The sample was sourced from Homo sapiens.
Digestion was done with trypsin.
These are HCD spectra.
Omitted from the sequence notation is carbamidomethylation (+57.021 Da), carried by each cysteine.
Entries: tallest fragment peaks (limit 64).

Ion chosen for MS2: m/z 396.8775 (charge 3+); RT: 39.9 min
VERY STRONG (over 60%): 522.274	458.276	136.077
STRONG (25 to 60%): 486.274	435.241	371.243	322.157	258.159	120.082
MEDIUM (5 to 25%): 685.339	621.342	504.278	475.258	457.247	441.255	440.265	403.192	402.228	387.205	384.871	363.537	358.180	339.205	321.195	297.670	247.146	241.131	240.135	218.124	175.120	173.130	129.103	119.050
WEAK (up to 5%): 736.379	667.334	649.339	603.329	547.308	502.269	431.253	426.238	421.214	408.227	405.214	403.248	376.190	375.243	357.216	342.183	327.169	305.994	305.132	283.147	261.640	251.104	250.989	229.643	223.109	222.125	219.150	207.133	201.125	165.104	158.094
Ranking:
  EKVFYSLM[+15.9949]R	secure, 99%
Modified residues: oxidation on M8
Formula: C54H85N13O15S
Intensity explained: 76%
Source protein: Epoxide hydrolase 1 (EPHX1, P07099)
Location: 287-295
Taxon: Homo sapiens
Order not shown by the fragments: E1-V3
What each peak is:
ion	m/z
y1	175.120
y2	322.157
y3	435.241
y3++	218.124
y4	522.274
y4++	261.640
y5	685.339
b3	357.216
y1-NH3	158.094
y2-CH4SO	258.159
y2-NH3	305.132
y3-CH4SO	371.243
y4-CH4SO	458.276
y4-CH4SO++	229.643
y5-CH4SO	621.342
y5-H2O	667.334
b2-H2O	240.135
b3-H2O	339.205
b4-H2O	486.274
b5-H2O	649.339
int SL-CO	173.130
int SL	201.125
int VF-CO	219.150
int YS-CO	223.109
int VF	247.146
int YS	251.104
int KVF	375.243
imm F	120.082
imm Y	136.077